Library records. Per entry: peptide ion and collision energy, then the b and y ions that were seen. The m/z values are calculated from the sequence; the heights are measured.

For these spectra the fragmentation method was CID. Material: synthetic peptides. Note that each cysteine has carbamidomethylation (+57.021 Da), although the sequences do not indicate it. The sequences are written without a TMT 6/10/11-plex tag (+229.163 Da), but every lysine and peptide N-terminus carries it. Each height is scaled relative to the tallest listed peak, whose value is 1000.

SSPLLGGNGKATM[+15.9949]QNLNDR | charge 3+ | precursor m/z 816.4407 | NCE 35
pic 685.414 / 500 <b(10)^2>
pic 720.932 / 250 <b(11)^2>
pic 771.456 / 500 <b(12)^2>
pic 784.477 / 500 <b(6)>
pic 1022.567 / 250 <b(16)^2>
pic 1137.102 / 1000 <b(18)^2>

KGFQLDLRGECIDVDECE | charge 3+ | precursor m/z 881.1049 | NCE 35
pic 294.218 / 15 <b(1)^2>
pic 308.091 / 91 <y(2)>
pic 437.134 / 30 <y(3)>
pic 460.292 / 76 <b(4)^2>
pic 516.834 / 45 <b(5)^2>
pic 552.161 / 30 <y(4)>
pic 574.347 / 682 <b(6)^2>
pic 587.428 / 182 <b(1)>
pic 630.889 / 61 <b(7)^2>
pic 644.450 / 61 <b(2)>
pic 651.229 / 106 <y(5)>
pic 691.272 / 45 <y(11)^2>
pic 708.940 / 167 <b(8)^2>
pic 737.451 / 76 <b(9)^2>
pic 747.814 / 61 <y(12)^2>
pic 766.256 / 91 <y(6)>
pic 791.518 / 227 <b(3)>
pic 801.972 / 364 <b(10)^2>
pic 805.327 / 61 <y(13)^2>
pic 861.869 / 76 <y(14)^2>
pic 881.987 / 15 <b(11)^2>
pic 919.577 / 61 <b(4)>
pic 925.898 / 45 <y(15)^2>
pic 938.529 / 258 <b(12)^2>
pic 996.043 / 1000 <b(13)^2>
pic 999.433 / 30 <y(16)^2>
pic 1032.661 / 30 <b(5)>
pic 1039.371 / 45 <y(8)>
pic 1045.577 / 485 <b(14)^2>
pic 1103.091 / 742 <b(15)^2>
pic 1147.688 / 197 <b(6)>
pic 1167.612 / 364 <b(16)^2>
pic 1168.413 / 470 <y(9)>
pic 1225.435 / 45 <y(10)>
pic 1247.627 / 45 <b(17)^2>
pic 1494.620 / 167 <y(12)>
pic 1602.937 / 61 <b(10)>

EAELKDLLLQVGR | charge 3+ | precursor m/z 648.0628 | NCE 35
pic 230.137 / 60 <y(4)^2>
pic 232.140 / 10 <y(2)>
pic 331.209 / 50 <y(3)>
pic 359.213 / 80 <b(1)>
pic 430.250 / 40 <b(2)>
pic 459.267 / 40 <y(4)>
pic 515.321 / 110 <b(5)^2>
pic 559.292 / 150 <b(3)>
pic 572.834 / 1000 <b(6)^2>
pic 629.376 / 310 <b(7)^2>
pic 635.906 / 70 <y(9)^2>
pic 672.377 / 70 <b(4)>
pic 685.918 / 390 <b(8)^2>
pic 692.448 / 310 <y(10)^2>
pic 742.460 / 190 <b(9)^2>
pic 756.969 / 60 <y(11)^2>
pic 792.488 / 170 <y(12)^2>
pic 798.520 / 490 <y(7)>
pic 806.490 / 220 <b(10)^2>
pic 856.024 / 90 <b(11)^2>
pic 884.535 / 200 <b(12)^2>
pic 913.547 / 60 <y(8)>

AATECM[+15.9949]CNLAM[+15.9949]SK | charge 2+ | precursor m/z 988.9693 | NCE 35
pic 301.207 / 200 <b(1)>
pic 372.244 / 333 <b(2)>
pic 376.276 / 355 <y(1)>
pic 463.308 / 733 <y(2)>
pic 473.292 / 378 <b(3)>
pic 602.335 / 1000 <b(4)>
pic 610.343 / 400 <y(3)>
pic 681.380 / 533 <y(4)>
pic 688.306 / 44 <y(9)^2>
pic 762.365 / 489 <b(5)>
pic 794.464 / 222 <y(5)>
pic 838.869 / 111 <y(12)^2>
pic 909.401 / 422 <b(6)>
pic 1068.538 / 289 <y(7)>
pic 1069.431 / 289 <b(7)>
pic 1183.474 / 311 <b(8)>
pic 1215.573 / 156 <y(8)>
pic 1296.558 / 645 <b(9)>
pic 1367.595 / 622 <b(10)>
pic 1375.604 / 645 <y(9)>
pic 1504.647 / 244 <y(10)>
pic 1514.631 / 333 <b(11)>
pic 1601.663 / 244 <b(12)>
pic 1605.694 / 289 <y(11)>
pic 1676.731 / 333 <y(12)>

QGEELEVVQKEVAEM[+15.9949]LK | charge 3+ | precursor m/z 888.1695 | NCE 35
pic 358.229 / 210 <b(1)>
pic 376.276 / 506 <y(1)>
pic 415.250 / 123 <b(2)>
pic 489.360 / 235 <y(2)>
pic 544.293 / 309 <b(3)>
pic 636.395 / 222 <y(3)>
pic 673.335 / 383 <b(4)>
pic 711.426 / 86 <y(8)^2>
pic 765.438 / 210 <y(4)>
pic 775.455 / 148 <y(9)^2>
pic 786.419 / 284 <b(5)>
pic 799.961 / 469 <b(10)^2>
pic 836.475 / 543 <y(5)>
pic 864.483 / 1000 <b(11)^2>
pic 874.523 / 148 <y(11)^2>
pic 914.017 / 642 <b(12)^2>
pic 915.462 / 432 <b(6)>
pic 935.543 / 210 <y(6)>
pic 939.045 / 123 <y(12)^2>
pic 949.535 / 494 <b(13)^2>
pic 995.587 / 198 <y(13)^2>
pic 1014.057 / 729 <b(14)^2>
pic 1014.531 / 889 <b(7)>
pic 1060.108 / 185 <y(14)^2>
pic 1064.586 / 148 <y(7)>
pic 1087.574 / 284 <b(15)^2>
pic 1113.599 / 321 <b(8)>
pic 1124.629 / 62 <y(15)^2>
pic 1144.116 / 457 <b(16)^2>
pic 1153.140 / 531 <y(16)^2>
pic 1241.657 / 161 <b(9)>
pic 1421.844 / 25 <y(8)>
pic 1549.902 / 37 <y(9)>
pic 1598.915 / 25 <b(10)>

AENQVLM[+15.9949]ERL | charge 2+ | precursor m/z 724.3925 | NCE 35
pic 430.250 / 500 <b(2)>
pic 658.845 / 500 <b(9)^2>
pic 672.351 / 500 <b(4)>
pic 771.420 / 1000 <b(5)>
pic 884.504 / 1000 <b(6)>